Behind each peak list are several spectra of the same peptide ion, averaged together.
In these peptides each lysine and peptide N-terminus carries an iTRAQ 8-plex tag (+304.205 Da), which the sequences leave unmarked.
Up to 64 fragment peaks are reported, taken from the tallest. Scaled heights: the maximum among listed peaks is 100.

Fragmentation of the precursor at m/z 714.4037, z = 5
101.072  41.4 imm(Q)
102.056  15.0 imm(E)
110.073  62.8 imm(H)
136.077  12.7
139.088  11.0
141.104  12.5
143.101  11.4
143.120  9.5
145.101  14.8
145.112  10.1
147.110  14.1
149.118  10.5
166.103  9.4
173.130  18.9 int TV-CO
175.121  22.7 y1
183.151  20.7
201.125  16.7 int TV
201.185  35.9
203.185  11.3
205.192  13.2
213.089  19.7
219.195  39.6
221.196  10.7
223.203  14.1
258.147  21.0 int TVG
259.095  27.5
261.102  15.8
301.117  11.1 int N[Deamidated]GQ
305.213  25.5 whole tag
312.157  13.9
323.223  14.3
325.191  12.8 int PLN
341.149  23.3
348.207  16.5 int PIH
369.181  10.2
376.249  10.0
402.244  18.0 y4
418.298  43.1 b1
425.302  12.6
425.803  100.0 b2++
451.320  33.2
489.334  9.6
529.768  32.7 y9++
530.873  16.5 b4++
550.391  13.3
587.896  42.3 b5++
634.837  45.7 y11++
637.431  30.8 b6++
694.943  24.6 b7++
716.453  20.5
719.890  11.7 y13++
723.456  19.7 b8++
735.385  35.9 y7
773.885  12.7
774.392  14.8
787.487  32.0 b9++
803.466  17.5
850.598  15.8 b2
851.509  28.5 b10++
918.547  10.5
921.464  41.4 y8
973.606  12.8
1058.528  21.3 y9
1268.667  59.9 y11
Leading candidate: LKPLNVN[Deamidated]GQQVETVGIPIHWGFEGVAR, near certain, 99%
Calculated mass: 3566.9823 Da
Source protein: Formate dehydrogenase, nitrate-inducible, major subunit (fdnG, P24183)
Residues whose order the peaks leave open: P3-L4, V11-V14, G15-I16, P17-I18, G21-E23, G24-A26

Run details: Sample species: Escherichia coli. Fragmentation method: HCD.